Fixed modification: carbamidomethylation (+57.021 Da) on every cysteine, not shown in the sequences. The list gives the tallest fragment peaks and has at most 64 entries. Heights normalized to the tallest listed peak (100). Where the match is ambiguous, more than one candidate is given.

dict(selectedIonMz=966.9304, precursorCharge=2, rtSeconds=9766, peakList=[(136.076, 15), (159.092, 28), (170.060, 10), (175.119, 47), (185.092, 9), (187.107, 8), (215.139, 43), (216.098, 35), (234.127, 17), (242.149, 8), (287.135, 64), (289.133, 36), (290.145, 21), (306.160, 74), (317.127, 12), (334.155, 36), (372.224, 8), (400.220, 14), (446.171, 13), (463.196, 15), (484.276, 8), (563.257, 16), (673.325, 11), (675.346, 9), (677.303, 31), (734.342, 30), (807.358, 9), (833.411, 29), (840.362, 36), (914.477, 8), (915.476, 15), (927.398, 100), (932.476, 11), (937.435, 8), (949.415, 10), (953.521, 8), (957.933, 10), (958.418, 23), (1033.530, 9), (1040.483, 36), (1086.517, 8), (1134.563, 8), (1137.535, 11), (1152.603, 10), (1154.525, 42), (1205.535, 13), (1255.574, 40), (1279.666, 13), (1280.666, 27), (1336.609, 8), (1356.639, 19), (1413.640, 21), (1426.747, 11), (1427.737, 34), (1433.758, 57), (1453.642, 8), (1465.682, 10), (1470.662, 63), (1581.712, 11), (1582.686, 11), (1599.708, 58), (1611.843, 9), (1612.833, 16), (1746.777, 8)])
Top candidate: WFEGGTTNLSYNCLDR
Confidence in the match: almost certain, 99%
Competing matches: none
Elemental formula: C84H121N23O28S; Precursor mass error: -0.5 ppm; Matched intensity: 53%; Bond coverage: 13 of 15; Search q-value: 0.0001; Observed mass: 1931.846 Da
Peak annotations: immonium Y = 136.076, immonium W = 159.092, y_1 = 175.119, TN internal = 216.098, y_2 = 290.145, a_2 = 306.160, b_2 = 334.155, b_3 = 463.196, y_4 = 563.257, y_5 = 677.303, y_6 = 840.362, y_7 = 927.398, parent-H2O++ = 957.933, parent-NH3++ = 958.418, y_8 = 1040.483, y_9 = 1154.525, y_10 = 1255.574, y_12 = 1413.640, y_13-NH3 = 1453.642, y_13 = 1470.662, y_14-NH3 = 1582.686, y_14 = 1599.708, y_15 = 1746.777

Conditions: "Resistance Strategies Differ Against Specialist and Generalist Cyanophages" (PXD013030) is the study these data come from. The protease here was trypsin. Acquisition details: instrument Q Exactive, fragmentation HCD.